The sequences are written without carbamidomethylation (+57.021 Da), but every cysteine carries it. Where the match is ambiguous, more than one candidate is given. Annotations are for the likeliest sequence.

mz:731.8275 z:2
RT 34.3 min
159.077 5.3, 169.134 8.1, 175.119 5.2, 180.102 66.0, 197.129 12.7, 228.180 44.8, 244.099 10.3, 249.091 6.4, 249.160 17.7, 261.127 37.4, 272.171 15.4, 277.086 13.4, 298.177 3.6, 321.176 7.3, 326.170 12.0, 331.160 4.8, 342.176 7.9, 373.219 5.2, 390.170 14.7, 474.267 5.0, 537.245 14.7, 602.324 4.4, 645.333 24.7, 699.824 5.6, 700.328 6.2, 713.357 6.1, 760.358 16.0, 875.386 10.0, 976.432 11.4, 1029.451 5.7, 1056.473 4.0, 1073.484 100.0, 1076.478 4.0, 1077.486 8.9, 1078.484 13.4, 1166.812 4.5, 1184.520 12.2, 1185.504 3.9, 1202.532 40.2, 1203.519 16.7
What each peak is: 175.119 (y1+), 272.171 (y2+), 373.219 (y3+), 474.267 (y4+), 645.333 (y6+), 760.358 (y7+), 875.386 (y8+), 976.432 (y9+), 1073.484 (y10+), 537.245 (y10++), 1202.532 (y11+), 261.127 (b2+), 390.170 (b3+), 1184.520 (y11-H2O+), 1185.504 (y11-NH3+), 197.129 (b2-CH4SO+), 326.170 (b3-CH4SO+), 699.824 (prec-CH4SO++), 249.091 (internal M[+15.9949]E-CO), 277.086 (internal M[+15.9949]E), 700.328 (prec-CH4SO++ isotope)
Plausible peptides:
1. LM[+15.9949]EPTDDGNTTPR	0.99
Mods: oxidation on M2
Share of listed intensity explained: 60%
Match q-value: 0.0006
From protein: SPARC-like protein 1 (SPARCL1, Q14515)
Location: 321-333
Species: Homo sapiens
Precursor neutral mass: 1461.640 Da
Residues whose order the peaks leave open: L1-M2, G8-N9

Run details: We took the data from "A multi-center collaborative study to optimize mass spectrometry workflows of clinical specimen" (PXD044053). Sample origin: Homo sapiens. enzyme=trypsin. The fragmentation method was HCD.